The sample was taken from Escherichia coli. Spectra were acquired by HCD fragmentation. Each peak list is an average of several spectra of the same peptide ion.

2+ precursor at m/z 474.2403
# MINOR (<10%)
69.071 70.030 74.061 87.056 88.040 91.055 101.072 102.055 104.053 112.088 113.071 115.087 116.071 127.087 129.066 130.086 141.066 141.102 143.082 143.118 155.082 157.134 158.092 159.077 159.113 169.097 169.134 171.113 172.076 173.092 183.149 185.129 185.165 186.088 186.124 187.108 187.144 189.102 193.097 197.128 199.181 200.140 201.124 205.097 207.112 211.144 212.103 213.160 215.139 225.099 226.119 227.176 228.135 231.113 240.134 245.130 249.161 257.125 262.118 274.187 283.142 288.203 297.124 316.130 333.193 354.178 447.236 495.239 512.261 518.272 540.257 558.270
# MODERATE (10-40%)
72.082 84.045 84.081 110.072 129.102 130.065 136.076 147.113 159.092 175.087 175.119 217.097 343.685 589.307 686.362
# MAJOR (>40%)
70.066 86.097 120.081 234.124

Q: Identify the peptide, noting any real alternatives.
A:
  NFPAANWK (confidence 0.99)

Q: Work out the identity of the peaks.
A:
mz,ion
70.066,imm P
84.081,imm K-17
87.056,a1
120.081,imm F
129.102,y1-18
130.086,y1-17
147.113,y1
159.092,imm W
234.124,a2
240.134,int(PAA)
257.125,int(AAN)
262.118,b2
333.193,y2
343.685,y6^2
354.178,int(PAAN)
447.236,y3
518.272,y4
540.257,int(PAANW)
589.307,y5
686.362,y6

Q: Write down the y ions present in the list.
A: y1, y2, y3, y4, y5 and y6.

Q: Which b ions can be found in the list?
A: b2.

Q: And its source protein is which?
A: Murein peptide amidase A (mpaA, P0ACV6), residues 100 to 107.

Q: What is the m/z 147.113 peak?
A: m/z 147.113 is y1: the last residue (K), charge 1+.